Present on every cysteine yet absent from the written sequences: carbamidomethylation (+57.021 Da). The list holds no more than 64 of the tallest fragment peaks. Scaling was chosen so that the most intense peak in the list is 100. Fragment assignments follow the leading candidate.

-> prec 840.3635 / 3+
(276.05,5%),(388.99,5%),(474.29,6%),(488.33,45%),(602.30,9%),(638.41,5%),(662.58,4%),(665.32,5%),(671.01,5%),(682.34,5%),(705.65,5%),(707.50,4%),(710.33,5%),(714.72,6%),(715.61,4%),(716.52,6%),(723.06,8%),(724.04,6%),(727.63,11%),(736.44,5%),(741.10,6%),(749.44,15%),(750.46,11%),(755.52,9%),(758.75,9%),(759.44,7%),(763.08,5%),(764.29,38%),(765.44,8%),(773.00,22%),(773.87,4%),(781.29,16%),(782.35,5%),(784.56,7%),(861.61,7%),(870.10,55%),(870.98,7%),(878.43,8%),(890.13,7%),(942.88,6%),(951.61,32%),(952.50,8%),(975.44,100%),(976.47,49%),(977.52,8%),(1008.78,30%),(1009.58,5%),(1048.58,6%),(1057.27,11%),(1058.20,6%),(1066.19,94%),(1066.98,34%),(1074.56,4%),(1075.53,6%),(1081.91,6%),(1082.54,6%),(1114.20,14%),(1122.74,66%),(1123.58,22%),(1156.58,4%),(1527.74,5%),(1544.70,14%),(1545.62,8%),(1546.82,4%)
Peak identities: y4 474.29, y5 602.30, y6 749.44, y7 878.43, y8 975.44, y8++ 488.33, y9 1074.56, y11++ 671.01, y12++ 727.63, y13++ 784.56, y15++ 870.10, y16++ 951.61, y17++ 1008.78, y18++ 1066.19, y19++ 1122.74, b2 276.05, b6 781.29, b13 1544.70, b13++ 773.00, y18-H2O++ 1057.27, b6 M+1 782.35, y8 M+1 976.47, b13 M+1 1545.62
Sequence: DCIDNYGNLNHEVPEFQGQNR [90%]
Modifications: only the fixed ones
Molecular formula: C105H155N33O38S
Calculated monoisotopic mass: 2518.0931 Da
Mass error: -9.7 ppm
Matched intensity: 65%
Bond coverage: 14 of 20
Protein match: Valine--tRNA ligase (valS, Q5ZZL4)
Measured neutral mass: 2518.069 Da

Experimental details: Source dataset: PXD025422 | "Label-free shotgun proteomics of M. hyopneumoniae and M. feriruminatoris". Species listed for the study: Mesomycoplasma hyopneumoniae 232 and Mycoplasma feriruminatoris. Washed cell pellets lysed in urea or SDS (FASP) buffer, reduced, alkylated, digested with Lys-C then trypsin, C18 desalted; nanoLC C18 120 min gradient on LTQ-Orbitrap Velos Pro, positive DDA top-20 CID. The sample: strain: 232; material: cells; medium: Hayflick medium without glucose with 0.5% sodium pyruvate; time: 48 h growth. Digestion: trypsin. Run on LTQ Orbitrap Velos, fragmented with CID. Low-resolution MS/MS; allow 0.5 m/z on fragment masses.